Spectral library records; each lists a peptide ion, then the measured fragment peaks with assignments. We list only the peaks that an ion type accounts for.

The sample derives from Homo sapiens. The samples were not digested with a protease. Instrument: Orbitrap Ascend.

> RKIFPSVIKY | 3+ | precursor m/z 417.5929
120.081 100 immonium F
136.076 37 immonium Y
182.081 15 y1
266.150 9 int PSV-H2O
284.160 7 int PSV
310.177 15 y2
370.293 14 a3
380.277 13 b3-H2O
397.243 7 int PSVI
517.362 88 a4
545.356 23 b4
609.360 13 y5
706.412 21 y6
800.512 22 a7
828.508 10 b7
941.591 10 b8
How sure: near certain, 99%